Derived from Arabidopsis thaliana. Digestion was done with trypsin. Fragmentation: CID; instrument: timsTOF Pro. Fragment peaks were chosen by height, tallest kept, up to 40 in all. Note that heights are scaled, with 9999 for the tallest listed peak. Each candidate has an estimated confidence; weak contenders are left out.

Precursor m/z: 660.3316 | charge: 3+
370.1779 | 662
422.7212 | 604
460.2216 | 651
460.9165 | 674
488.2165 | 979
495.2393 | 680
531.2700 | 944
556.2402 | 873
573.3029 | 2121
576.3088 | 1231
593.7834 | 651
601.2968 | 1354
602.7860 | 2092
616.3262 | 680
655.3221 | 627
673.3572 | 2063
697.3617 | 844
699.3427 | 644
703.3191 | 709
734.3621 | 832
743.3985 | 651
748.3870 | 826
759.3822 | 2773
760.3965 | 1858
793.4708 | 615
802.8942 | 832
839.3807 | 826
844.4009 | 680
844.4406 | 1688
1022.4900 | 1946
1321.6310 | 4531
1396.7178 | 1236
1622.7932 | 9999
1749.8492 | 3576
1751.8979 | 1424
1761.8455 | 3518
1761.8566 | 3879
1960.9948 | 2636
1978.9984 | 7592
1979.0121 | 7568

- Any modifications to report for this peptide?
  The answer is no.

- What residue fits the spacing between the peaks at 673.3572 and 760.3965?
  Observed 87.0393, residue mass 87.0320, matched to serine (S).

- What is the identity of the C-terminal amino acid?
  Lysine, i.e. K.

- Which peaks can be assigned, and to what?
  - 576.3088: y5
- 673.3572: y6
- 760.3965: y7
- 1022.4900: y9
- 1396.7178: y12
- 1622.7932: y14
- 697.3617: b6
- 844.4406: b7
- 422.7212: b7(2+)
- 1761.8455: b15
- 802.8942: y14-H2O(2+)
- 601.2968: b10-H2O(2+)
- 1978.9984: precursor

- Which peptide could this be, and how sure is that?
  {"DLKPENFLFDSPKDDAK": "99%"}

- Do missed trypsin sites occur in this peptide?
  1 in total, after K13.

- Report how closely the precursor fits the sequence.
  The calculated m/z is 660.3301, so the error is +2.3 ppm.